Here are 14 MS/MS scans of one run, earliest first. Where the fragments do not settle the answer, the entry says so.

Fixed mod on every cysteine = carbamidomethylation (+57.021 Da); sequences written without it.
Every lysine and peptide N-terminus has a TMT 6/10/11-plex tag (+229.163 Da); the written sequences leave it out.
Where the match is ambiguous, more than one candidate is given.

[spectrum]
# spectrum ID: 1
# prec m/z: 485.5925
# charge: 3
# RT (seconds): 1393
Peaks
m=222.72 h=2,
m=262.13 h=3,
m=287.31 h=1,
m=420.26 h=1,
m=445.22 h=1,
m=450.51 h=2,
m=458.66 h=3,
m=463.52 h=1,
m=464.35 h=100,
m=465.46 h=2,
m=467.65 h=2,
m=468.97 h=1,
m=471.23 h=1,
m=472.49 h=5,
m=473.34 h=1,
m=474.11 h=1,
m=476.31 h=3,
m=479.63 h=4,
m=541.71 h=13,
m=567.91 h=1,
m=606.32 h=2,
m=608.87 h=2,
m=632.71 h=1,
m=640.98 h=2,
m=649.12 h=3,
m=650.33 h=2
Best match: GYGVM(+15.99)EEIRR
Match confidence: 90%
Lower-ranked matches: n/a
Annotation: b9++ = 640.98

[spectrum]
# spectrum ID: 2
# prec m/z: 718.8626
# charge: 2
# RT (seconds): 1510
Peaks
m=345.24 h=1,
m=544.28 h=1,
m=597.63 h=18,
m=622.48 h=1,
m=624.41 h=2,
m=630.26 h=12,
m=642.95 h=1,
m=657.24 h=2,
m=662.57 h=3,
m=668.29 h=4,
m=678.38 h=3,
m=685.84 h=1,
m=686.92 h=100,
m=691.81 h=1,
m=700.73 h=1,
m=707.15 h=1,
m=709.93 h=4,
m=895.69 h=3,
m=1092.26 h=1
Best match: DAQIAM(+15.99)MQQR
Match confidence: 45%
Lower-ranked matches: DAQIAMM(+15.99)QQR [45%]
The site of the modification is ambiguous.
Annotation under the best match: precursor-H2O++ = 709.93

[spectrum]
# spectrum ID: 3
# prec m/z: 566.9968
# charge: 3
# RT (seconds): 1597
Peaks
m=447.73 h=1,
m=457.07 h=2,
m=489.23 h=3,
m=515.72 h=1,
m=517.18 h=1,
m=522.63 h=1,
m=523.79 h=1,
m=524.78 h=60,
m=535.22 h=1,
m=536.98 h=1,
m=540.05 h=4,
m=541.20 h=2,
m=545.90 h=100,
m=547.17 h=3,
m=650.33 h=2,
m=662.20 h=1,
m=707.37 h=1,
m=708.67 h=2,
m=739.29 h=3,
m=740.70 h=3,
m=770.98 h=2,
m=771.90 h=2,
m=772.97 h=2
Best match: M(+15.99)KLEM(+15.99)EAK
Match confidence: 90%
Lower-ranked matches: n/a
Annotation: -

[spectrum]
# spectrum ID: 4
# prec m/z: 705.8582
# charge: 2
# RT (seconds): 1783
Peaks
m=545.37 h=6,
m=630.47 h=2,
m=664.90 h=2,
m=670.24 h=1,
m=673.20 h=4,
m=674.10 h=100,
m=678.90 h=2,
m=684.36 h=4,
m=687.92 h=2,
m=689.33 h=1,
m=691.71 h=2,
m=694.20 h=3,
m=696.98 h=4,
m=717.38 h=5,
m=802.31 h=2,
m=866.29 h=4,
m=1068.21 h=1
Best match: LSDGDM(+15.99)TSALR
Match confidence: 90%
Lower-ranked matches: n/a
Annotation: y6 = 694.20; y8 = 866.29; b3 = 545.37; b5 = 717.38; precursor-H2O++ = 696.98

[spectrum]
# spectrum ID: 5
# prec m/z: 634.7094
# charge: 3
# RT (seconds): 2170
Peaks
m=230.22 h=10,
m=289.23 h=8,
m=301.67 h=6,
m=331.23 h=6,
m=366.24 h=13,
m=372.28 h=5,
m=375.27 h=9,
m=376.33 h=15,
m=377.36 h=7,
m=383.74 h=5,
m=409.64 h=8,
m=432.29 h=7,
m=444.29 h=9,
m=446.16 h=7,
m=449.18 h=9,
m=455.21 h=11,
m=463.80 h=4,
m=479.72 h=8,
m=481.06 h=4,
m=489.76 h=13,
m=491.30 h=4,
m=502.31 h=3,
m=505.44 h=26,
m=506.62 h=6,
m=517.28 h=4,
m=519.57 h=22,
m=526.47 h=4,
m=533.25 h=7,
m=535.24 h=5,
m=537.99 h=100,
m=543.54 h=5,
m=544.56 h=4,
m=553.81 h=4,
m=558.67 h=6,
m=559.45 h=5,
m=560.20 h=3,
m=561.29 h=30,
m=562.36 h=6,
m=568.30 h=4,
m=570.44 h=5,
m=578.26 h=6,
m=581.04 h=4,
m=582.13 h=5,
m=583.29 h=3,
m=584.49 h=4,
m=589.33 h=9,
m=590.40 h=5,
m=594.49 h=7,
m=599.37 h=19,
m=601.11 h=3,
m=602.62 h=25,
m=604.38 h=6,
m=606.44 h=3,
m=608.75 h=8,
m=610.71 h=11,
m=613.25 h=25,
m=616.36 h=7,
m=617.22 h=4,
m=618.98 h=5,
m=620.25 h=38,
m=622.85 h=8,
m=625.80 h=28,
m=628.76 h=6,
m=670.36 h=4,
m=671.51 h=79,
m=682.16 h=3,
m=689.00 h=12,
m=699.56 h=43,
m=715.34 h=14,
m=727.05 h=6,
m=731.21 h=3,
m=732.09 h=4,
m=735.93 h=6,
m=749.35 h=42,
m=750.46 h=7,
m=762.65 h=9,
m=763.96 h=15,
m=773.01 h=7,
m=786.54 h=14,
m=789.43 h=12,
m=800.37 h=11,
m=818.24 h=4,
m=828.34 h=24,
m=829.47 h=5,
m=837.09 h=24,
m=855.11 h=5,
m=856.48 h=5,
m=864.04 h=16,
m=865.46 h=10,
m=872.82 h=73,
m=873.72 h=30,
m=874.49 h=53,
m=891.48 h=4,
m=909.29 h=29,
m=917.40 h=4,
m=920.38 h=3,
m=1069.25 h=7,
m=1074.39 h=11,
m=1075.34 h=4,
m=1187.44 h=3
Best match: TTEPGIPKDEK
Match confidence: 99%
Lower-ranked matches: n/a
Annotation: y1 = 376.33; y2 = 505.44; y3 = 620.25; y5++ = 537.99; y6++ = 594.49; y7++ = 622.85; y8++ = 671.51; y9++ = 735.93; y10++ = 786.54; b1 = 331.23; b2 = 432.29; b3 = 561.29; b5 = 715.34; b6 = 828.34; b9++ = 699.56; b10++ = 763.96; a3 = 533.25; y2 13C = 506.62; b3 13C = 562.36; b6 13C = 829.47

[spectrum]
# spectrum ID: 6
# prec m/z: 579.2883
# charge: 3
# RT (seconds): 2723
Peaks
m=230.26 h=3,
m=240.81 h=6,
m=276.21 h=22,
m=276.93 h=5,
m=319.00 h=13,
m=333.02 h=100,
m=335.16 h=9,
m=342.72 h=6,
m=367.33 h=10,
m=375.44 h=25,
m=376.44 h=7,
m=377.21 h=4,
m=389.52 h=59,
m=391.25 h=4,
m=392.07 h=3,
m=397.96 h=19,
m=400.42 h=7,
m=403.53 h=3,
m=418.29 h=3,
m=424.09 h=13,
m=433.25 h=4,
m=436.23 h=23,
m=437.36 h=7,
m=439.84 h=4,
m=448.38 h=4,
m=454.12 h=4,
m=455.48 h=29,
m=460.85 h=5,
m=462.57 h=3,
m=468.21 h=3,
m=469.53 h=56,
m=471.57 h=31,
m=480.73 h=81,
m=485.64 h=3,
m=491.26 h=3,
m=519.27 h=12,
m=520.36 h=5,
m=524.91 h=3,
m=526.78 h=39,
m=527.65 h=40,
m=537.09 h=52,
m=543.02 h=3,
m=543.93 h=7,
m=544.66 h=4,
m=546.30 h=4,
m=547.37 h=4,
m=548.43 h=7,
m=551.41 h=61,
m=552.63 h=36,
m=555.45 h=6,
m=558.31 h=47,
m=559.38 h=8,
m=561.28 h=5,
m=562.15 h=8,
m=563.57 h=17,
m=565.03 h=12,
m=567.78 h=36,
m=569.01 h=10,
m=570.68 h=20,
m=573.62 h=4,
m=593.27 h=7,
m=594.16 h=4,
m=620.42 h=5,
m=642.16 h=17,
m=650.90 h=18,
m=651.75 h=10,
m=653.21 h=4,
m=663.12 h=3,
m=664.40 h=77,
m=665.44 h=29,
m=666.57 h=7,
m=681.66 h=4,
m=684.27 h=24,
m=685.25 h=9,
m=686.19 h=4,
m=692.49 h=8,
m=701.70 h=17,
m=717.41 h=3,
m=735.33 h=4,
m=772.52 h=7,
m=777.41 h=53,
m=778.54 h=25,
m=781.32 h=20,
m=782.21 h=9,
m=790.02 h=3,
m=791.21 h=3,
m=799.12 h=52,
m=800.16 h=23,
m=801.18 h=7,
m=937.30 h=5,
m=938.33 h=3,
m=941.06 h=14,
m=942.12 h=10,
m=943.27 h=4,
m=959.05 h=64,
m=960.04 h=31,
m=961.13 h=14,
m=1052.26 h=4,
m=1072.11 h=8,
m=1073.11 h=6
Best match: HLALLCDTM(+15.99)TCR
Match confidence: 99%
Lower-ranked matches: n/a
Annotation: y2 = 335.16; y3 = 436.23; y5 = 684.27; y6 = 799.12; y8++ = 537.09; y9++ = 593.27; b1 = 367.33; b3 = 551.41; b3++ = 276.21; b4 = 664.40; b4++ = 333.02; b5 = 777.41; b5++ = 389.52; b6++ = 469.53; b7++ = 526.78; b9++ = 650.90; b10++ = 701.70; b10-H2O++ = 692.49; b11++ or y6-H2O = 781.32; y3 13C = 437.36; b4 13C = 665.44; b5 13C = 778.54; y6 13C = 800.16

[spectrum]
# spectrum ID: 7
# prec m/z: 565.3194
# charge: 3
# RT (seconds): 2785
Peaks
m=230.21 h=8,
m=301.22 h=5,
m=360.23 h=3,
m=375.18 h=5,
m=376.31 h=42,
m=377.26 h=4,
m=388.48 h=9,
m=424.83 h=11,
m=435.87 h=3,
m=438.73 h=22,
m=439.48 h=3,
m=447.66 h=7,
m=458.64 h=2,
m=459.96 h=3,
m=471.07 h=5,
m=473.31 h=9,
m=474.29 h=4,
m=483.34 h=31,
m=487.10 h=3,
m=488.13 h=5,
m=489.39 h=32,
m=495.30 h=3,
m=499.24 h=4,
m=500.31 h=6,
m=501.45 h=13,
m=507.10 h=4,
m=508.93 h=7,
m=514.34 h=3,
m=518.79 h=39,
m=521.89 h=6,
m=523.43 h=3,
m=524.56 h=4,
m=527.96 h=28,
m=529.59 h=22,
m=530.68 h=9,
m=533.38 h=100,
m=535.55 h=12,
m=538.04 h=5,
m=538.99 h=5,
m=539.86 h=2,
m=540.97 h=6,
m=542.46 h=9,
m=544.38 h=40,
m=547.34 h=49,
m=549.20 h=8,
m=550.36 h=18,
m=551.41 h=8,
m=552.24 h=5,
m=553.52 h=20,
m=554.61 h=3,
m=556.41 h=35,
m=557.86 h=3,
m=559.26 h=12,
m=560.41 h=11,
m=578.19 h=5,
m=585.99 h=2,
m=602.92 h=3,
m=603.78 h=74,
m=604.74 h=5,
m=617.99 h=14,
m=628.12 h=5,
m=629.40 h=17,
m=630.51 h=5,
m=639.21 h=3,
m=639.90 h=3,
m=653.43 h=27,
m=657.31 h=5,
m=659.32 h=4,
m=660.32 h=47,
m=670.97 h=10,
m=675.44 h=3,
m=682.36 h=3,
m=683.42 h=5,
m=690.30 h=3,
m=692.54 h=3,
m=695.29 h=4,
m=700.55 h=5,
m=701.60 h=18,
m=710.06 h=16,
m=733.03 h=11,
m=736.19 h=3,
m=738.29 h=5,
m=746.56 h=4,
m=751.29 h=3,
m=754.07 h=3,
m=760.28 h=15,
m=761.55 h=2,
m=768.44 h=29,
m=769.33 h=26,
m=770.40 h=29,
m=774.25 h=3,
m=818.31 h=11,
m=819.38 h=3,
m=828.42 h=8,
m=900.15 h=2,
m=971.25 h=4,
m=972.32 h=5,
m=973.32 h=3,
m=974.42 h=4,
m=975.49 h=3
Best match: SAAYVPEEELK
Match confidence: 85%
Lower-ranked matches: another sequence or form [15%]
Annotation: y1 = 376.31; y2 = 489.39; y5++ = 438.73; b6 = 818.31; b9++ = 603.78; b10++ = 660.32; y7-H2O++ = 527.96; a2 = 360.23; y1 13C = 377.26; b6 13C = 819.38

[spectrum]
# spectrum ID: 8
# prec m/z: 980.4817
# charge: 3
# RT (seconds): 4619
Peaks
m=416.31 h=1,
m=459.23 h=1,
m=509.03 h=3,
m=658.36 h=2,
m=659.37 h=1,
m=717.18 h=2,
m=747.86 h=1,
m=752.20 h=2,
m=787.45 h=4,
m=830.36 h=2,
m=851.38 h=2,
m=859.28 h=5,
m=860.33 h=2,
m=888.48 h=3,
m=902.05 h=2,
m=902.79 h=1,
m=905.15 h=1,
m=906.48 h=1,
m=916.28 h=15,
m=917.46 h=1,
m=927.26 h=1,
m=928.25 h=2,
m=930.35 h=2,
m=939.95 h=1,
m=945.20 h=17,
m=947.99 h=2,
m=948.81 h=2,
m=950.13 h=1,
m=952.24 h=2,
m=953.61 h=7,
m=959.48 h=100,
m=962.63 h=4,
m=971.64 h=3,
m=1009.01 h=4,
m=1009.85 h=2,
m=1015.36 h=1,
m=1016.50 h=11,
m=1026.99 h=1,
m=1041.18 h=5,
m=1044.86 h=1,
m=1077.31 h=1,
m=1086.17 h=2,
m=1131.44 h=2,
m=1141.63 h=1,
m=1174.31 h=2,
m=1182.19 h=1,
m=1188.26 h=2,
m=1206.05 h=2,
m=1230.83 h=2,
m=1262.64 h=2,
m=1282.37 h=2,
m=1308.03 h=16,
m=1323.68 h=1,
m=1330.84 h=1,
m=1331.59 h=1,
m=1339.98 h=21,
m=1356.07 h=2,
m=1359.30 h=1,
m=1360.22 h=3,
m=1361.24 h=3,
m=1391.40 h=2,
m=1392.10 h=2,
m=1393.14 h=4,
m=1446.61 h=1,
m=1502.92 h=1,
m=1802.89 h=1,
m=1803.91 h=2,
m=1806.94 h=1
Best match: WIEETTAQQEM(+15.99)MKPGQAEDSR
Match confidence: 55%
Lower-ranked matches: WIEETTAQQEMM(+15.99)KPGQAEDSR [35%]
The site of the modification is ambiguous.
Annotation under the best match: y8 = 859.28; y20++ = 1262.64; b3 = 658.36; b4 = 787.45; b5 = 888.48; b13++ = 1041.18; b18++ = 1282.37; b19++ = 1339.98; b6-H2O = 971.64; y8 13C = 860.33

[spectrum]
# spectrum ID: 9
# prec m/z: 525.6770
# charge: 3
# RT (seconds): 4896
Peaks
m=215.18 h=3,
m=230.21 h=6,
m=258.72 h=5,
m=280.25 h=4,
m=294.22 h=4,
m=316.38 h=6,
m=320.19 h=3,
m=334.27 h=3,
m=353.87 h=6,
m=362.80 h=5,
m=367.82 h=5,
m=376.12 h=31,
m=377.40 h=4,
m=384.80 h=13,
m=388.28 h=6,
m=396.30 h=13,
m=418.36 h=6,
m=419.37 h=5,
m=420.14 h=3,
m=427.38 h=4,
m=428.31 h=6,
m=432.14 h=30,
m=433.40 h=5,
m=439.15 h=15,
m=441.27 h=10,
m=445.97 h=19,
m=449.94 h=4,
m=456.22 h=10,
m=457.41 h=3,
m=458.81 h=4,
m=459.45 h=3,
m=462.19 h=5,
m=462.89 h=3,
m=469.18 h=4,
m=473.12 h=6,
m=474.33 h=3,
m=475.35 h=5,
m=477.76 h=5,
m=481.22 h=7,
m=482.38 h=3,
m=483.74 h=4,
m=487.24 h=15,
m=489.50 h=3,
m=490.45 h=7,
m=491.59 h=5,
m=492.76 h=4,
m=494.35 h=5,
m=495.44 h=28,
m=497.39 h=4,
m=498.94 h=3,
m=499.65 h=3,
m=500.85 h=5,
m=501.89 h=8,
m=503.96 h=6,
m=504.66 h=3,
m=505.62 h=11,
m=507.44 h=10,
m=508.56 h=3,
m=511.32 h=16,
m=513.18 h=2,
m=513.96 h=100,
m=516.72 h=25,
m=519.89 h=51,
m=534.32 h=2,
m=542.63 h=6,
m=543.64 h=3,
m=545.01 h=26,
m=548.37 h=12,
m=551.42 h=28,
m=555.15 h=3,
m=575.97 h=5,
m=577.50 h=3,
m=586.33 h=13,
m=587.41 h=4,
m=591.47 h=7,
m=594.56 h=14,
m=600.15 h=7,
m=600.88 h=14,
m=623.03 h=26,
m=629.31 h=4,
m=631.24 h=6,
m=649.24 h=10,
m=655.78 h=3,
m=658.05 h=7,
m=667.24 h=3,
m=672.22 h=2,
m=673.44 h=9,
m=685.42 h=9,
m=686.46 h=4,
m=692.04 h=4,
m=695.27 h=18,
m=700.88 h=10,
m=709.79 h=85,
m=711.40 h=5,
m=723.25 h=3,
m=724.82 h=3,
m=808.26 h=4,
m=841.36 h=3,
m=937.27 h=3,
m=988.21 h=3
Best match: KFGVVVVGVGR
Match confidence: 99%
Lower-ranked matches: n/a
Annotation: y4 = 388.28; y5 = 487.24; y6 = 586.33; y7 = 685.42; b3++ = 396.30; b4++ = 445.97; b6++ = 545.01; b7++ = 594.56; b8++ = 623.03; b10++ = 700.88; precursor-H2O+++ = 519.89; y7 13C = 686.46

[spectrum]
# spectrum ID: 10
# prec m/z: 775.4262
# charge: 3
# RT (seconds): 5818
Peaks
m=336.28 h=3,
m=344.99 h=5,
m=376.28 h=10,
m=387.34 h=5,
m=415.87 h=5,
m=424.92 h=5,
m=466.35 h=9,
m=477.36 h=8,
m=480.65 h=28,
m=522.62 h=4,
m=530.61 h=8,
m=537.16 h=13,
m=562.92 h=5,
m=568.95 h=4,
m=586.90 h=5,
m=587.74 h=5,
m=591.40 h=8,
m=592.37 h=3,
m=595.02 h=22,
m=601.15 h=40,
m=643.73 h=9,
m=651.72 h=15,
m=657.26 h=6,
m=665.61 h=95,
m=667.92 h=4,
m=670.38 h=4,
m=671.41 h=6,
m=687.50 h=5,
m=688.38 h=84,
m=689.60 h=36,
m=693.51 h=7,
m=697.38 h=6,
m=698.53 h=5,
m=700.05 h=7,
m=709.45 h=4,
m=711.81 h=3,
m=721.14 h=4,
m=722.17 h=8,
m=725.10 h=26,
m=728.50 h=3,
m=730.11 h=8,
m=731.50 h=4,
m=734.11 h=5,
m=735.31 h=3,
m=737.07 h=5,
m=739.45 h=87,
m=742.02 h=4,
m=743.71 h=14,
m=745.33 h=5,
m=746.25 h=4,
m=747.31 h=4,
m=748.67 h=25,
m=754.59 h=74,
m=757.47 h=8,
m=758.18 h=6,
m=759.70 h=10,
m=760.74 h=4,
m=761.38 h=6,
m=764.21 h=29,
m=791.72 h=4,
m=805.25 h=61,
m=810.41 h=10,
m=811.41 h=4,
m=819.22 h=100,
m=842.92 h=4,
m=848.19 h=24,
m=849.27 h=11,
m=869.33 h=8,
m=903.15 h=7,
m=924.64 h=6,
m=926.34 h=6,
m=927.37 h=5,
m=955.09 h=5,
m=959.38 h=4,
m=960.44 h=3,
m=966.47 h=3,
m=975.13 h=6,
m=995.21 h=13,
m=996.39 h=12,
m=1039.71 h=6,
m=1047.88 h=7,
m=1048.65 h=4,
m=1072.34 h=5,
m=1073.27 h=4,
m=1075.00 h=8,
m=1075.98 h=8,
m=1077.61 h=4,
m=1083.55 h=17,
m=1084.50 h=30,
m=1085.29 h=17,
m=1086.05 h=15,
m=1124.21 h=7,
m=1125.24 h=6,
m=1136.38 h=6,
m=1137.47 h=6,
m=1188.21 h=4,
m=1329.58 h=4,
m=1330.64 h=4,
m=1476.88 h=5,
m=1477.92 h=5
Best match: WKGEIQEFCPNTK
Match confidence: 99%
Lower-ranked matches: n/a
Annotation: y1 = 376.28; y4 = 688.38; y5 = 848.19; y6 = 995.21; b4 = 959.38; b4++ = 480.65; b5 = 1072.34; b5++ = 537.16; b6++ = 601.15; b7 = 1329.58; b7++ = 665.61; b9++ = 819.22; a2 = 745.33; b8-H2O++ or b8-NH3++ = 730.11; b9-NH3++ or b9-H2O++ = 810.41; y5 13C = 849.27; b4 13C = 960.44; b5 13C = 1073.27; b7 13C = 1330.64

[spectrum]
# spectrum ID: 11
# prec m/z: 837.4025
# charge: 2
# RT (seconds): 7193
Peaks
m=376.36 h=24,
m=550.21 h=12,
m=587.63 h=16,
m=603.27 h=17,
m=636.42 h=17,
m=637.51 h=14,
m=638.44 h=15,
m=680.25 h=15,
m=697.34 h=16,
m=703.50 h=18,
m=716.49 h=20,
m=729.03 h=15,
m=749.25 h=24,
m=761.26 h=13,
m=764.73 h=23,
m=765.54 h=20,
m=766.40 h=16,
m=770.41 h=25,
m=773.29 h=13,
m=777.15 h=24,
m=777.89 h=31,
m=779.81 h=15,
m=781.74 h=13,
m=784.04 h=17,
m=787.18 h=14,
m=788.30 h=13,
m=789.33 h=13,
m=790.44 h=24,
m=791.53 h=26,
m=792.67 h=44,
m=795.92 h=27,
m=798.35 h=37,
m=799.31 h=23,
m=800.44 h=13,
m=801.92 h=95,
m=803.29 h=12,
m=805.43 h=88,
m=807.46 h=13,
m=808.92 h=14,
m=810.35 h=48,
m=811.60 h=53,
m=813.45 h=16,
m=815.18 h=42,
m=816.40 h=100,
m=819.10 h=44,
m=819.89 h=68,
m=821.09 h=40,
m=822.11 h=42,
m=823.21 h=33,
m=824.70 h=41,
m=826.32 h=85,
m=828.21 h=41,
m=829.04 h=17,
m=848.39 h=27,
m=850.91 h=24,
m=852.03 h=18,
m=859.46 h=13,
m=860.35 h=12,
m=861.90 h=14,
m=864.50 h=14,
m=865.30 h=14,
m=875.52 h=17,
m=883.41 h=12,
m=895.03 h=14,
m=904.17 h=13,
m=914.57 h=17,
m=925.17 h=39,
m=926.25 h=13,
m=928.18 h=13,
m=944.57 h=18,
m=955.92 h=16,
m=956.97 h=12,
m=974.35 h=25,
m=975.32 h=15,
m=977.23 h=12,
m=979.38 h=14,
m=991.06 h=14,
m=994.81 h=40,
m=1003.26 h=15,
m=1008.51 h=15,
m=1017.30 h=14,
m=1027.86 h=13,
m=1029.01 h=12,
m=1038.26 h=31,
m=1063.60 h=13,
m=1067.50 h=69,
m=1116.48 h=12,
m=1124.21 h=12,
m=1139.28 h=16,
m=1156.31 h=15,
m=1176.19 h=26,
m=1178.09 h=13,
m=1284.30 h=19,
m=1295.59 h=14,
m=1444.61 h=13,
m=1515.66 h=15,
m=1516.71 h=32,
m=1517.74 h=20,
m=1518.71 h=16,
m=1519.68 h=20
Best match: CCFEVLTSSWR
Match confidence: 90%
Lower-ranked matches: n/a
Annotation: y6 = 749.25; y7 = 848.39; y8 = 977.23; y10 = 1284.30; b2 = 550.21; b3 = 697.34; b4 = 826.32; b5 = 925.17; b6 = 1038.26; b7 = 1139.28; precursor-H2O++ = 828.21; b5 13C = 926.25

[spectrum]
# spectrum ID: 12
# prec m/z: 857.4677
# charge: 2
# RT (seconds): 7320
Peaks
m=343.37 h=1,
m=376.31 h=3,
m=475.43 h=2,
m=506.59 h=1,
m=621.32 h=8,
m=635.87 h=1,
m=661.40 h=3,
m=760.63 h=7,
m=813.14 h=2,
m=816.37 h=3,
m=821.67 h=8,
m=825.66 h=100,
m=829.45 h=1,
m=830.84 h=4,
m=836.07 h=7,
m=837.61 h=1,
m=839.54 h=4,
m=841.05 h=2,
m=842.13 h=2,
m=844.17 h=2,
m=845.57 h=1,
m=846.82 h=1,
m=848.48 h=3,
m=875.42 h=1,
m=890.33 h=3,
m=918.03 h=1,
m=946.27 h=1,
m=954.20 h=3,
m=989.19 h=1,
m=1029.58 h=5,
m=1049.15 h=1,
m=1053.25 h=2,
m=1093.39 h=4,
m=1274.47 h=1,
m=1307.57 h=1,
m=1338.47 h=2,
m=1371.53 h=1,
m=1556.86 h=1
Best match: LYDM(+15.99)ADVWVK
Match confidence: 99%
Lower-ranked matches: n/a
Annotation: y1 = 376.31; y3 = 661.40; y4 = 760.63; y7 = 1093.39; b3 = 621.32; b5 = 839.54; b6 = 954.20; b5-H2O = 821.67; precursor-H2O++ = 848.48

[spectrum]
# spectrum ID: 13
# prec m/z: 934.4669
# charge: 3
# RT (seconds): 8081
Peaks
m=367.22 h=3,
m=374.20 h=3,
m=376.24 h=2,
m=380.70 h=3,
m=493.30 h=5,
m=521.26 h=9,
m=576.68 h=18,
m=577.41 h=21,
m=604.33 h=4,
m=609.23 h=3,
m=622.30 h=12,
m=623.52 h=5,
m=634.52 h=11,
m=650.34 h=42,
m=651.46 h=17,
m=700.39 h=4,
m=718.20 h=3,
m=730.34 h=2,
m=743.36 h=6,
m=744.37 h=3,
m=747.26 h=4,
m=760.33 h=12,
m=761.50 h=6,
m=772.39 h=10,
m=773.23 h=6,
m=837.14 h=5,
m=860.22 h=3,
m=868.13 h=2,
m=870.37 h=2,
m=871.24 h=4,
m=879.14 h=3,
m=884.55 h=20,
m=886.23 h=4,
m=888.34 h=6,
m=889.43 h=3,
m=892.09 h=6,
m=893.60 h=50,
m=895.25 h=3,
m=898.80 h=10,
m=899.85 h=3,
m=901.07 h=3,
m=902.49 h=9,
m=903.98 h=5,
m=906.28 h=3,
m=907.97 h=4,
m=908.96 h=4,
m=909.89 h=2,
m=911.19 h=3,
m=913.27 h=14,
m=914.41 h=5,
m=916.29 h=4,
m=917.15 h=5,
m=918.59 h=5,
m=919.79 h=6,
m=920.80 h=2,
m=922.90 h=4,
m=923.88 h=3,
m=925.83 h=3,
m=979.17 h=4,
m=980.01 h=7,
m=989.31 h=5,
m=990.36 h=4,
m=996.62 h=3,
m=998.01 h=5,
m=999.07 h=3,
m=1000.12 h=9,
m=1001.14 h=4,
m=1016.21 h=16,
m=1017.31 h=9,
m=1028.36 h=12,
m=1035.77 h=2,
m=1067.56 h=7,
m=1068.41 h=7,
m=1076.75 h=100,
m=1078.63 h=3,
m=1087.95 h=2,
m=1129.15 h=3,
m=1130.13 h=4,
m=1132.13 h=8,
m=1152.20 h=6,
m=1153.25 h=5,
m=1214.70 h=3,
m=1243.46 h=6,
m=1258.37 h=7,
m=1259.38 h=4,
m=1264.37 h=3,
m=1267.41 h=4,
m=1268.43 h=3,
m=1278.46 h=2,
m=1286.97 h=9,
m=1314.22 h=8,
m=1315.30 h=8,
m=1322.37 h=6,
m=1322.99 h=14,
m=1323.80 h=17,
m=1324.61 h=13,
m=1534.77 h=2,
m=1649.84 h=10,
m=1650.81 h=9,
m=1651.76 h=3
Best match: SGFEPPGDIEFEDYTQPMKR
Match confidence: 99%
Lower-ranked matches: n/a
Annotation: y4 = 760.33; y7++ = 576.68; y10++ = 772.39; y12++ = 893.60; y15++ = 1028.36; y16++ = 1076.75; y18++ = 1214.70; b2 = 374.20; b3 = 521.26; b4 = 650.34; b5 = 747.26; b8 = 1016.21; b12 = 1534.77; b13 = 1649.84; b19++ = 1314.22; y12-H2O++ = 884.55; y17-H2O++ = 1132.13; a3 = 493.30; a4 = 622.30; y8++ or y13+++ = 634.52; b4 13C = 651.46; y4 13C = 761.50; b8 13C = 1017.31; b13 13C = 1650.81

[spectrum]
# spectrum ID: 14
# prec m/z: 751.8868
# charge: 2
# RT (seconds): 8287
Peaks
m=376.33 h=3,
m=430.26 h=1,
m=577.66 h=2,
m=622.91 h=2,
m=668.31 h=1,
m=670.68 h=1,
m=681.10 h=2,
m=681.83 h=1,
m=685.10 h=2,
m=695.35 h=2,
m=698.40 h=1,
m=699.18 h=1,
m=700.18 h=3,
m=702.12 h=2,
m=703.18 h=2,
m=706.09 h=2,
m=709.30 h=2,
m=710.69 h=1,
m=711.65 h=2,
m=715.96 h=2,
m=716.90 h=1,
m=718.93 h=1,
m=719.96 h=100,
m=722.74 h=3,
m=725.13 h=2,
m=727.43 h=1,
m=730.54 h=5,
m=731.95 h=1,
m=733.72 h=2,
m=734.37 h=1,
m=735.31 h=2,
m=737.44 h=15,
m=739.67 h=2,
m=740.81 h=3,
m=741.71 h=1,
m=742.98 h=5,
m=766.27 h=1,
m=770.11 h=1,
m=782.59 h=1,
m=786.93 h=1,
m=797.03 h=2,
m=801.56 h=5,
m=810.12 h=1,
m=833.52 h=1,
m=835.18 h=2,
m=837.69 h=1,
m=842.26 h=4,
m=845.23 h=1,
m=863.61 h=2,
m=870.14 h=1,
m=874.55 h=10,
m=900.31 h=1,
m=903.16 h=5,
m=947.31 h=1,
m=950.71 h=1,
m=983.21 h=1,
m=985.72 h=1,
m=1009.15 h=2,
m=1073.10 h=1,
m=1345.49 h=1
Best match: SIFCPLM(+15.99)SFR
Match confidence: 90%
Lower-ranked matches: n/a
Annotation: b4 = 737.44; precursor-H2O++ = 742.98

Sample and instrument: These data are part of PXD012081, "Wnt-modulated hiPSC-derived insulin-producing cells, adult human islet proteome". In terms of species, the sample is from Homo sapiens. Sample conditions: run type: fraction series; material: hiPSC-derived pancreatic endocrine cells and adult pancreatic islets (mixed in TMT pool); extract: basic pH reversed-phase peptide fraction. Protein digestion was performed with trypsin. Instrument: Orbitrap Fusion; fragmentation: CID. Fragment masses are of low resolution, good to about 0.5 m/z.